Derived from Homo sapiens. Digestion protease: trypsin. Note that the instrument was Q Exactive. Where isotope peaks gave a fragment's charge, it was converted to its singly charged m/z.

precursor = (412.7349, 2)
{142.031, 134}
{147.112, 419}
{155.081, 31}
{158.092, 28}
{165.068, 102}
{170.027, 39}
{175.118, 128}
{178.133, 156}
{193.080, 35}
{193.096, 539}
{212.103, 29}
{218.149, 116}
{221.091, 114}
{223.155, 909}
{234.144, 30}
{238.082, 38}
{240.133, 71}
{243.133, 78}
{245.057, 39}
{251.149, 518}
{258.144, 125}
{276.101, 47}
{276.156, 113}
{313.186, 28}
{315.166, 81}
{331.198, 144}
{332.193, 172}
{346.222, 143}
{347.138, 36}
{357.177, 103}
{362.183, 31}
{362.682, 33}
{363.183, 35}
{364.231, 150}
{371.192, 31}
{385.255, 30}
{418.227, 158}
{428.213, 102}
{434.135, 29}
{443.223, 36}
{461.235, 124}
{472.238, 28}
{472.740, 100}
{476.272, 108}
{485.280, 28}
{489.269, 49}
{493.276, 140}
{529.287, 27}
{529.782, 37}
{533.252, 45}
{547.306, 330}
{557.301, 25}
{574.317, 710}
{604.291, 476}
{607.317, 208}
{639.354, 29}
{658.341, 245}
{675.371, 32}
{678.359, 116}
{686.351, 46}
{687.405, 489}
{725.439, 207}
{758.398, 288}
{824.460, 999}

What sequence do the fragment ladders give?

The precursor is at m/z 412.7349, its charge is 2+, and its neutral mass is 823.455 Da.

Beginning at water plus a proton (19.018), read the y ions from the C-terminus:
y1 147.112: +128.094 = K
y2 218.149: +71.037 = A
y3 332.193: +114.044 = N
y4 461.235: +129.042 = E
y5 574.317: +113.082 = L/I
y6 687.405: +113.088 = L/I
Difference between MH+ and the last y ion: 137.06 = H

b ladder (N-terminus first), start = proton (1.007):
b2 251.149: +250.142 = possibly H + L/I (order not shown)
b3 364.231: +113.082 = L/I
b4 493.276: +129.045 = E
b5 607.317: +114.041 = N
b6 678.359: +71.042 = A
Whole peptide (MH+, less water) minus the last b ion: 128.09 = K

The peptide HIIENAK is the match, with a theoretical mass of 823.455 Da. These steps cannot tell L from I.

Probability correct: 0.98
Identified fragments:
m/z 147.112: y1
m/z 218.149: y2
m/z 332.193: y3
m/z 461.235: y4
m/z 574.317: y5
m/z 687.405: y6
m/z 251.149: b2
m/z 364.231: b3
m/z 493.276: b4
m/z 607.317: b5
m/z 678.359: b6
m/z 315.166: y3-NH3
m/z 443.223: y4-H2O
m/z 346.222: b3-H2O
m/z 223.155: a2
m/z 824.460: precursor
m/z 243.133: IE internal
m/z 357.177: IEN internal
m/z 428.213: IENA internal